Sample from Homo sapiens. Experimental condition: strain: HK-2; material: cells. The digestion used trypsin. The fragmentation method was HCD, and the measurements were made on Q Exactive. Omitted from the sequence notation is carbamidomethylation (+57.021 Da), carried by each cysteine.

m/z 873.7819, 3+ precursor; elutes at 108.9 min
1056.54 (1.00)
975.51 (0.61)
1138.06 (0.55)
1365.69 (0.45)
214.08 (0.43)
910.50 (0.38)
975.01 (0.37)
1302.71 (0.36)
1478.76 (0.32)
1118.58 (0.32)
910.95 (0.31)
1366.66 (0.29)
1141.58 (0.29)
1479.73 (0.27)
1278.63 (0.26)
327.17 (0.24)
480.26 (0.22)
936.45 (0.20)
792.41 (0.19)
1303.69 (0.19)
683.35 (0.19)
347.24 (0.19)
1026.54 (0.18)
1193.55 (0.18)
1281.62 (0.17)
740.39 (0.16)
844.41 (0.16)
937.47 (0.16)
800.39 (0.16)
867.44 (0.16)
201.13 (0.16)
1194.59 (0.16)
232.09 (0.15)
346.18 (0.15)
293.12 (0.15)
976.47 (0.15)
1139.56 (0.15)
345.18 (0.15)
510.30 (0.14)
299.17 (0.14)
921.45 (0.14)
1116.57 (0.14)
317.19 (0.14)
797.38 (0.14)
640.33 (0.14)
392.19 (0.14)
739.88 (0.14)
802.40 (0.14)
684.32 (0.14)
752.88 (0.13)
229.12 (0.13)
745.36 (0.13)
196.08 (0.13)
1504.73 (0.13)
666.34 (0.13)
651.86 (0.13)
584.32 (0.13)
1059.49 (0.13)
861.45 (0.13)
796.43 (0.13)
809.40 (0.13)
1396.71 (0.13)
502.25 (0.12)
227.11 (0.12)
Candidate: GSSLYYEVEILSHDSTSQLYTVK
Confidence: 99%
Mods: none | Monoisotopic mass: 2618.2752 Da | Matched intensity: 46% | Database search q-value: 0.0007 | Species: Homo sapiens | Neutral mass: 2618.324 Da | Peptide ends: one end was not made by the enzyme
Peak annotations:
1056.54 (1.00) y18^2
975.51 (0.61) y17^2+i
1138.06 (0.55) y19^2
1365.69 (0.45) y12
214.08 (0.43) b3-H2O
910.50 (0.38) ?
975.01 (0.37) y17^2
1302.71 (0.36) ?
1478.76 (0.32) y13
1118.58 (0.32) ?
910.95 (0.31) ?
1366.66 (0.29) ?
1141.58 (0.29) y10
1479.73 (0.27) ?
1278.63 (0.26) y11
327.17 (0.24) b4-H2O
480.26 (0.22) ?
936.45 (0.20) ?
792.41 (0.19) ?
1303.69 (0.19) ?
683.35 (0.19) y12^2
347.24 (0.19) ?
1026.54 (0.18) y9
1193.55 (0.18) ?
1281.62 (0.17) y22^2
740.39 (0.16) y13^2+i
844.41 (0.16) ?
937.47 (0.16) ?
800.39 (0.16) ?
867.44 (0.16) ?
201.13 (0.16) ?
1194.59 (0.16) y20^2
232.09 (0.15) b3
346.18 (0.15) ?
293.12 (0.15) ?
976.47 (0.15) ?
1139.56 (0.15) ?
345.18 (0.15) b4
510.30 (0.14) y4
299.17 (0.14) ?
921.45 (0.14) ?
1116.57 (0.14) ?
317.19 (0.14) ?
797.38 (0.14) b14^2
640.33 (0.14) ?
392.19 (0.14) ?
739.88 (0.14) y13^2
802.40 (0.14) ?
684.32 (0.14) ?
752.88 (0.13) ?
229.12 (0.13) ?
745.36 (0.13) ?
196.08 (0.13) ?
1504.73 (0.13) ?
666.34 (0.13) ?
651.86 (0.13) ?
584.32 (0.13) ?
1059.49 (0.13) ?
861.45 (0.13) ?
796.43 (0.13) y14^2
809.40 (0.13) ?
1396.71 (0.13) ?
502.25 (0.12) ?
227.11 (0.12) ?